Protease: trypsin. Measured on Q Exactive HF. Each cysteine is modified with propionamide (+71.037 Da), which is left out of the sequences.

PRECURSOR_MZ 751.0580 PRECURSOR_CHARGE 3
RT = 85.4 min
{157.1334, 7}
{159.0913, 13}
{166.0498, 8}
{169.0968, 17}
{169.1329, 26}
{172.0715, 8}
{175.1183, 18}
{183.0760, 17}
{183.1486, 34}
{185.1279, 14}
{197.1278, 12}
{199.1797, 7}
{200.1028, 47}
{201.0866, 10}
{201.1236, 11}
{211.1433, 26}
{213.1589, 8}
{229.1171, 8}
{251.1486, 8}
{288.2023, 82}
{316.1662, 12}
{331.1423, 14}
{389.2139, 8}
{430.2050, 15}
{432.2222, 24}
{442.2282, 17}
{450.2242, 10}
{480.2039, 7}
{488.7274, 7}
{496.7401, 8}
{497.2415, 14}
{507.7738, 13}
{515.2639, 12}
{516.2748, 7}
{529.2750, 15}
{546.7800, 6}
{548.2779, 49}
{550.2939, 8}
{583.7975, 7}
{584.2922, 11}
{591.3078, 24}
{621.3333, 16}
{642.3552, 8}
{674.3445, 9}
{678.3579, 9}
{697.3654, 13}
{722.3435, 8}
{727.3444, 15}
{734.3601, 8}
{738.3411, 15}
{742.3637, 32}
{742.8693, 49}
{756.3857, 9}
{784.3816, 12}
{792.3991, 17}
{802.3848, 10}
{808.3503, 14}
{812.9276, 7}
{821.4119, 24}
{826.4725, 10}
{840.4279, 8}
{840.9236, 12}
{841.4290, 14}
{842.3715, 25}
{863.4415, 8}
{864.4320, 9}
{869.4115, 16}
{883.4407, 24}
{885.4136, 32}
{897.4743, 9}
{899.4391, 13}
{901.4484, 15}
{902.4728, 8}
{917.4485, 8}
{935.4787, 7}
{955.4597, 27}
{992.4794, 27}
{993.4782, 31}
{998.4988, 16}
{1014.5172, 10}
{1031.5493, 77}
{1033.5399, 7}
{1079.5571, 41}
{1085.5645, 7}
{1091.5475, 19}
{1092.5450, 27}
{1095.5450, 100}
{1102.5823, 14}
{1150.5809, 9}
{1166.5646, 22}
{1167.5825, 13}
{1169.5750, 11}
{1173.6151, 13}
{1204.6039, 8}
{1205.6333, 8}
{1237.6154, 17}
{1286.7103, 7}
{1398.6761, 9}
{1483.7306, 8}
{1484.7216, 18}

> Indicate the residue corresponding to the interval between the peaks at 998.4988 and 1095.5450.
The observed gap, 97.0462, agrees with the residue mass of proline (P), 97.0528.

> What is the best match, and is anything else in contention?
* AQMALWTVLAAPLFM[+15.9949]STDLR 99%

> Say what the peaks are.
mz,ion
159.0913,imm. W
175.1183,y1
183.0760,b2-17
200.1028,b2
288.2023,y2
316.1662,int. MAL
331.1423,b3
515.2639,b5
516.2748,y9-64^2+
548.2779,y9^2+
583.7975,y10^2+
591.3078,y5
674.3445,y6-64
738.3411,y6
784.3816,b7-18
802.3848,b7
821.4119,y7-64
883.4407,b8-18
885.4136,y7
901.4484,b8
998.4988,y8
1031.5493,y9-64
1085.5645,b10
1095.5450,y9
1102.5823,y10-64
1166.5646,y10
1173.6151,y11-64
1237.6154,y11
1286.7103,y12-64

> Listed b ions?
b2, b3, b5, b7, b8 and b10.

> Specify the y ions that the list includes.
y1, y2, y5, y6, y7, y8, y9, y10 and y11.